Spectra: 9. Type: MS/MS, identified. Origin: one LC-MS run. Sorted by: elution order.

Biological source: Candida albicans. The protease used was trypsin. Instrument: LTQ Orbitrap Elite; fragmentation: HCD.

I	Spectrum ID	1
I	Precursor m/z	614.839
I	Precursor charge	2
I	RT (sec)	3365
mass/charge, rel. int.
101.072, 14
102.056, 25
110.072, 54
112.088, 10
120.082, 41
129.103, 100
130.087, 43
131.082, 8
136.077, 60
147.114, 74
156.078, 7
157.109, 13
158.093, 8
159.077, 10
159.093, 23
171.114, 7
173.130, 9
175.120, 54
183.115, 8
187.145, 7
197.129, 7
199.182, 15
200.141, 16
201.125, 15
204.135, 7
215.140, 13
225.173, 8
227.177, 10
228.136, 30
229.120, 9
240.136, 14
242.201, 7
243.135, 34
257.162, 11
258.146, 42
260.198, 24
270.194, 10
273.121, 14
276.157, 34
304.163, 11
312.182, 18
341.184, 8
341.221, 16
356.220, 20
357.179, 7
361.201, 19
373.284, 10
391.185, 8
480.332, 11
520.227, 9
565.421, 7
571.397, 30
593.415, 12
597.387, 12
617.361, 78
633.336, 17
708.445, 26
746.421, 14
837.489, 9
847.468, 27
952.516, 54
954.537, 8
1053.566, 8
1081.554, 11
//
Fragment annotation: [(147.114, "y(1) +K"), (276.157, "y(2) +E"), (391.185, "y(3) +D"), (520.227, "y(4) +E"), (270.194, "b(2) +RI"), (480.332, "b(4) +PL"), (593.415, "b(5) +I"), (708.445, "b(6) +D"), (837.489, "b(7) +E"), (952.516, "b(8) +D"), (1081.554, "b(9) +E"), (129.103, "y(1)-H2O"), (130.087, "y(1)-NH3"), (258.146, "y(2)-H2O"), (242.201, "a(2)"), (565.421, "a(5)"), (1053.566, "a(9)"), (102.056, "Imm-E"), (112.088, "Imm-R-NH3")]
Best hit: RIPLIDEDEK via the M+1 peak
How sure: 99%
Alternative assignments: none
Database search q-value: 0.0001; Order not fixed by the main ion series: R1-I2, P3-L4

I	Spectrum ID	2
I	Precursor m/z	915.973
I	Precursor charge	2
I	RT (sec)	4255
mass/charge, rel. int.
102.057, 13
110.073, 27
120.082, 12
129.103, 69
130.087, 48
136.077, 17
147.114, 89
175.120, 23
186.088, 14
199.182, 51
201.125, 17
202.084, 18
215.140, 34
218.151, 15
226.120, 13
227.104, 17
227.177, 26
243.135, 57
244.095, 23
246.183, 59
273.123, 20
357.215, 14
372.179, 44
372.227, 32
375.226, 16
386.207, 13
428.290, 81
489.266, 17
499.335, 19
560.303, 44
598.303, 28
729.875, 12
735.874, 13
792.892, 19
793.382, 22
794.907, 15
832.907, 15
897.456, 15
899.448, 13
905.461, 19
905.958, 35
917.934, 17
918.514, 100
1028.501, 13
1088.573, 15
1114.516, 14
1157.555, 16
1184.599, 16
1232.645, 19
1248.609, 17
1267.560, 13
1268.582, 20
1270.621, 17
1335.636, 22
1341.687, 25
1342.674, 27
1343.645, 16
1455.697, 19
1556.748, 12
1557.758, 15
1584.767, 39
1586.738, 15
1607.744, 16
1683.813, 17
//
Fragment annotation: [(147.114, "y(1) +K"), (246.183, "y(2) +V"), (375.226, "y(3) +E"), (489.266, "y(4) +N"), (560.303, "y(5) +A"), (729.875, "y(13)²⁺"), (243.135, "b(2) +LE"), (372.179, "b(3) +E"), (1028.501, "b(9)"), (1157.555, "b(10) +E"), (1270.621, "b(11) +L"), (1341.687, "b(12) +A"), (1455.697, "b(13) +N"), (1584.767, "b(14) +E"), (792.892, "b(14)²⁺"), (1683.813, "b(15) +V"), (129.103, "y(1)-H2O"), (130.087, "y(1)-NH3"), (357.215, "y(3)-H2O"), (899.448, "y(8)-H2O"), (1342.674, "y(12)-NH3"), (215.140, "a(2)"), (386.207, "internal VTNA"), (102.057, "Imm-E")]
Best hit: LEEVTNARDELANEVK via the M+1 peak
How sure: 99%
Alternative assignments: none
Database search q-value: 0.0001; Order not fixed by the main ion series: L1-E2, V4-D9

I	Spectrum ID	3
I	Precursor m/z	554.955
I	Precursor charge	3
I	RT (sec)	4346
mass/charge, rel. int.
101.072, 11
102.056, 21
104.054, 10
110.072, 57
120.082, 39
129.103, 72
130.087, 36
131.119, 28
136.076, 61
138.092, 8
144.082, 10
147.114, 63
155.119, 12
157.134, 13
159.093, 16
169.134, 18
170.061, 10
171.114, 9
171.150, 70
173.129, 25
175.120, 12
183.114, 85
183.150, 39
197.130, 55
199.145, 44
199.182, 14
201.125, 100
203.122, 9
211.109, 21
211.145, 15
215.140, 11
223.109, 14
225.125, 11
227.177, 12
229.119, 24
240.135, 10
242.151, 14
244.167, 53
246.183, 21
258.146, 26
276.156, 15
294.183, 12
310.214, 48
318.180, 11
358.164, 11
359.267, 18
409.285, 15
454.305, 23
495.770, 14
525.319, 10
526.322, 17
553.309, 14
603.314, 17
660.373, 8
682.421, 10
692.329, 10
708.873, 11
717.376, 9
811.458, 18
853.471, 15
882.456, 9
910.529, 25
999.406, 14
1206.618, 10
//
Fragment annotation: [(147.114, "y(1) +K"), (276.156, "y(2) +E"), (853.471, "y(7)"), (495.770, "y(8)²⁺ +H"), (603.314, "y(10)²⁺ +TN"), (717.376, "y(12)²⁺ +DI"), (229.119, "b(2) +EV"), (129.103, "y(1)-H2O"), (130.087, "y(1)-NH3"), (258.146, "y(2)-H2O"), (211.109, "b(2)-H2O"), (102.056, "a(1)"), (201.125, "a(2)"), (110.072, "Imm-H"), (136.076, "Imm-Y")]
Best hit: EVDITNHSLTYIEK via the M+1 peak
How sure: 90%
Alternative assignments: none
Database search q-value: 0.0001; Order not fixed by the main ion series: E1-V2, D3-I4, T5-N6, S8-I12

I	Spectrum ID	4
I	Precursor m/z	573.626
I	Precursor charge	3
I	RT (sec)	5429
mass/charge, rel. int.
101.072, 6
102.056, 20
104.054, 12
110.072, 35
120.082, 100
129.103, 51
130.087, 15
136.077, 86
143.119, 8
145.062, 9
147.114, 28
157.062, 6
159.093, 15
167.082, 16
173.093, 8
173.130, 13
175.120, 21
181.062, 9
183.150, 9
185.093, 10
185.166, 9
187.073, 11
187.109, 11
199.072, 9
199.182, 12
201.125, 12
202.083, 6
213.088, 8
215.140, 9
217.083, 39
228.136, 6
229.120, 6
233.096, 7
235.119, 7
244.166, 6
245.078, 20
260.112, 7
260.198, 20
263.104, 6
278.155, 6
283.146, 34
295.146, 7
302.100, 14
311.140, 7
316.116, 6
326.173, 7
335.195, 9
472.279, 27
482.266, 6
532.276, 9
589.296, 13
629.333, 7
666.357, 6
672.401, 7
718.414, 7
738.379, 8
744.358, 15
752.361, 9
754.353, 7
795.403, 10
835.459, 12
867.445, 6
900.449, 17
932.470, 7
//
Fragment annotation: [(147.114, "y(1) +K"), (532.276, "y(6)"), (589.296, "y(7) +G"), (752.361, "y(8) +Y"), (145.062, "b(2) +SG"), (754.353, "b(7)"), (867.445, "b(8) +L"), (129.103, "y(1)-H2O"), (130.087, "y(1)-NH3"), (187.109, "y(2)-NH3"), (202.083, "internal GSG"), (110.072, "Imm-H"), (120.082, "Imm-F"), (136.077, "Imm-Y")]
Best hit: SGDFPHLLVYGPSGSGK via the M+1 peak
How sure: 90%
Alternative assignments: none
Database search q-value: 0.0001; Order not fixed by the main ion series: S1-G2, D3-L7, P12-G16

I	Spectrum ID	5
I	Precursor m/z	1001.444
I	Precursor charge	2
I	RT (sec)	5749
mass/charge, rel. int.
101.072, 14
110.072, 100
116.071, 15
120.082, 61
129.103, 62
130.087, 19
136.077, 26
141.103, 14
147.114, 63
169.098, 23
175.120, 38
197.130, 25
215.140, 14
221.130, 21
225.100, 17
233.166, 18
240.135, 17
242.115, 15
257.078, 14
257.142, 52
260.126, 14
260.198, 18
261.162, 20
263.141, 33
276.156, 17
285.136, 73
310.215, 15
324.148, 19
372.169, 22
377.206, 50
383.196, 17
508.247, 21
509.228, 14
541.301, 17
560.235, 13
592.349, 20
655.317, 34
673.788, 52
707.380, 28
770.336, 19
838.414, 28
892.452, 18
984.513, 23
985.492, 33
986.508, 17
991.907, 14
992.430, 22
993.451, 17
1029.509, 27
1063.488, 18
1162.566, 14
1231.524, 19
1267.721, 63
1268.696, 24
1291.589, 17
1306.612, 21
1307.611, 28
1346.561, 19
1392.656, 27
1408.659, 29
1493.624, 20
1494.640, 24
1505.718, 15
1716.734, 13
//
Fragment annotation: [(147.114, "y(1) +K"), (276.156, "y(2) +E"), (377.206, "y(3) +T"), (508.247, "y(4) +M"), (655.317, "y(5) +F"), (770.336, "y(6) +D"), (1716.734, "y(14)"), (285.136, "b(2) +HF"), (372.169, "b(3) +S"), (509.228, "b(4) +H"), (1231.524, "b(10)"), (1346.561, "b(11) +D"), (673.788, "b(11)²⁺"), (1493.624, "b(12) +F"), (129.103, "y(1)-H2O"), (130.087, "y(1)-NH3"), (257.142, "a(2)"), (992.430, "precursor-NH3²⁺"), (225.100, "internal SH"), (233.166, "internal FL-CO"), (261.162, "internal FL"), (110.072, "Imm-H"), (120.082, "Imm-F")]
Best hit: HFSHSTNC(+57.02)FLDFMTEK via the M+1 peak
How sure: 99%
Alternative assignments: none
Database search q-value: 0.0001; Order not fixed by the main ion series: H1-F2, S5-L10

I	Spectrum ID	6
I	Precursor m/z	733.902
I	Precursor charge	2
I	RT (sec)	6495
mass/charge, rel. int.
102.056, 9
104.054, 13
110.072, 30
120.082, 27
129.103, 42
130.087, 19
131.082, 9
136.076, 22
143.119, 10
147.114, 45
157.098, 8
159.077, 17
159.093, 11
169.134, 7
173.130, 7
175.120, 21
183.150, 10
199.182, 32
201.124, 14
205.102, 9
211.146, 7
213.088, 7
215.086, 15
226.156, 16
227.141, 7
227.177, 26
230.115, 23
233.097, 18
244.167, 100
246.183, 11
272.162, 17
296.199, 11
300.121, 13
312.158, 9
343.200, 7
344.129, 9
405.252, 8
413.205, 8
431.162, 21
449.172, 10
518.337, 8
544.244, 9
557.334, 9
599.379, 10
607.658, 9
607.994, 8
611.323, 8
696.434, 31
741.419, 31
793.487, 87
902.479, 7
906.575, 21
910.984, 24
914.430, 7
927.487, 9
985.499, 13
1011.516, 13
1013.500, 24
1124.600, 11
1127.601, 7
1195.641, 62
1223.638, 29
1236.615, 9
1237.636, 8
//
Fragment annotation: [(147.114, "y(1) +K"), (244.167, "y(2) +P"), (1011.516, "y(9)"), (1124.600, "y(10) +L"), (159.077, "b(2) +SA"), (230.115, "b(3) +A"), (343.200, "b(4) +L"), (914.430, "b(9)"), (1013.500, "b(10) +V"), (1223.638, "b(12) +PI"), (129.103, "y(1)-H2O"), (130.087, "y(1)-NH3"), (226.156, "y(2)-H2O"), (227.141, "y(2)-NH3"), (131.082, "a(2)"), (985.499, "a(10)"), (1195.641, "a(12)"), (136.076, "Imm-Y")]
Best hit: SAALLSEYGVPIPK, carrying a sodium ion in place of a proton (+21.982 Da) at an undetermined site
How sure: 90%
Alternative assignments: none

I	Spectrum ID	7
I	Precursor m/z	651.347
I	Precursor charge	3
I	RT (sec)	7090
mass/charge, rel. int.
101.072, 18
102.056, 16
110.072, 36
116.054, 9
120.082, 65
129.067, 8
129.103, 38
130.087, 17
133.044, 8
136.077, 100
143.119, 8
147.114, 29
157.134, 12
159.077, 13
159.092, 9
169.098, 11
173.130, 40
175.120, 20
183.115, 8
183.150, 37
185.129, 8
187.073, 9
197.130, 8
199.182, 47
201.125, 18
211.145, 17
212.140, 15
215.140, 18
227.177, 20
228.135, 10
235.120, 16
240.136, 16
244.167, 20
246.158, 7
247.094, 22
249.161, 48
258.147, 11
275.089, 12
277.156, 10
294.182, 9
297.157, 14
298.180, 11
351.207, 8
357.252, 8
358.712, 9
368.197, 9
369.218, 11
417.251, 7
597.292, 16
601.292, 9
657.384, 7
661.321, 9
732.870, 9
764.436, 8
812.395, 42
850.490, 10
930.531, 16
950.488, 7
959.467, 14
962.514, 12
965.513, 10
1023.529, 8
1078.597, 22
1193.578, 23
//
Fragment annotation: [(175.120, "y(1) +R"), (246.158, "y(2) +A"), (601.292, "y(5) +PEE"), (812.395, "y(7) +PN"), (959.467, "y(8) +F"), (1193.578, "y(10) +PH"), (597.292, "y(10)²⁺"), (732.870, "y(13)²⁺ +SAL"), (277.156, "b(2) +YL"), (249.161, "a(2)"), (298.180, "internal PLS"), (369.218, "internal PLSA"), (102.056, "Imm-E"), (110.072, "Imm-H"), (120.082, "Imm-F"), (136.077, "Imm-Y")]
Best hit: YLPLSALPHFPNPEEAR via the M+1 peak
How sure: 99%
Alternative assignments: none
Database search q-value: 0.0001; Order not fixed by the main ion series: Y1-L2, P3-L4, S5-L7, P8-H9, P11-N12, P13-E15

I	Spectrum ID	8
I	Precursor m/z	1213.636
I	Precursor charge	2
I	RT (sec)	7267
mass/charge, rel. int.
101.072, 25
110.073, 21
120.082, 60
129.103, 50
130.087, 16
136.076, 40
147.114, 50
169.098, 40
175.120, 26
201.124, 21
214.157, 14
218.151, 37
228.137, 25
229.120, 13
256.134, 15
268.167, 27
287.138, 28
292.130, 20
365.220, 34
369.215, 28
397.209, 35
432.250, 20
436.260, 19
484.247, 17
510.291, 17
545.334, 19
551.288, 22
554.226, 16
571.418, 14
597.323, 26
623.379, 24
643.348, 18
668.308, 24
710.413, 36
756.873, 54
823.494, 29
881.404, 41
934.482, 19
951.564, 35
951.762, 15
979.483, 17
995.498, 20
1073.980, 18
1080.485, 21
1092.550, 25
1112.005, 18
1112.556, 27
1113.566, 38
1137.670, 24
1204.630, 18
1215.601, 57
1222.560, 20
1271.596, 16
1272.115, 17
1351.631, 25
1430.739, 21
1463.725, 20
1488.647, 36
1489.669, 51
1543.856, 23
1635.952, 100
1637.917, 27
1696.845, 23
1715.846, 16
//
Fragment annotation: [(147.114, "y(1) +K"), (218.151, "y(2) +A"), (365.220, "y(3) +F"), (436.260, "y(4) +A"), (551.288, "y(5) +D"), (881.404, "y(8) +SNE"), (1222.560, "y(11) +NNI"), (1351.631, "y(12) +E"), (1112.556, "y(20)²⁺"), (201.124, "b(2) +LS"), (369.215, "b(4) +PA"), (597.323, "b(6) +VE"), (710.413, "b(7) +L"), (823.494, "b(8) +L"), (1543.856, "b(14)"), (129.103, "y(1)-H2O"), (130.087, "y(1)-NH3"), (1696.845, "y(15)-H2O"), (268.167, "internal PAV"), (397.209, "internal PAVE"), (510.291, "internal PAVEL"), (623.379, "internal PAVELL"), (110.073, "Imm-H"), (120.082, "Imm-F")]
Best hit: LSPAVELLLHENNISNEDAFAK via the M+2 peak
How sure: 90%
Alternative assignments: none
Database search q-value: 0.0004; Order not fixed by the main ion series: L1-S2, P3-A4, V5-E6, L9-H10, N12-I14, S15-E17

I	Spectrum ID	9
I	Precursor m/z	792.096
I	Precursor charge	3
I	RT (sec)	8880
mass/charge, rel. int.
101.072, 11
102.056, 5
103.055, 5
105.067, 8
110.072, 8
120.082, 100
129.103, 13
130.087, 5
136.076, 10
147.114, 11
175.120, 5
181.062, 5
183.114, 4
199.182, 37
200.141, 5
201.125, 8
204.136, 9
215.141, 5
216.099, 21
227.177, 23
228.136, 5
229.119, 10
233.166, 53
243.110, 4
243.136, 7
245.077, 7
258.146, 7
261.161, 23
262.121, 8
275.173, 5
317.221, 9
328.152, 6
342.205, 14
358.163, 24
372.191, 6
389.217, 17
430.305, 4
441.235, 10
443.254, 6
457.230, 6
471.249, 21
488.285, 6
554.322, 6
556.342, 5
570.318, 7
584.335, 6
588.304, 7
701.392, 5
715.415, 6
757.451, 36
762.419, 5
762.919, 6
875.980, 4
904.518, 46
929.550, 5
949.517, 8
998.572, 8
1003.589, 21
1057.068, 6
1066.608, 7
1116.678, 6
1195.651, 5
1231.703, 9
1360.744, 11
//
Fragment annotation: [(147.114, "y(1) +K"), (275.173, "y(2) +Q"), (389.217, "y(3) +N"), (488.285, "y(4) +V"), (715.415, "y(6) +NL"), (929.550, "y(8) +TI"), (1066.608, "y(9) +H"), (1195.651, "y(10) +E"), (762.419, "y(13)²⁺ +SQL"), (875.980, "y(15)²⁺ +NL"), (949.517, "y(16)²⁺ +F"), (1057.068, "y(18)²⁺ +SQ"), (261.161, "b(2) +FL"), (129.103, "y(1)-H2O"), (130.087, "y(1)-NH3"), (258.146, "y(2)-NH3"), (372.191, "y(3)-NH3"), (233.166, "a(2)"), (183.114, "internal LS-H2O"), (200.141, "internal NL-CO"), (201.125, "internal LS"), (215.141, "internal TI"), (216.099, "internal SQ"), (228.136, "internal NL"), (243.110, "internal NQ"), (243.136, "internal LE"), (262.121, "internal FN"), (101.072, "Imm-Q"), (102.056, "Imm-E"), (110.072, "Imm-H"), (120.082, "Imm-F"), (762.919, "y(13)²⁺ iso1")]
Best hit: FLSQFNLSQLEHTINLVNQK via the M+1 peak
How sure: 99%
Alternative assignments: none
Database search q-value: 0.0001; Order not fixed by the main ion series: F1-L2, S3-Q4, N6-L7, S8-L10, T13-I14, N15-L16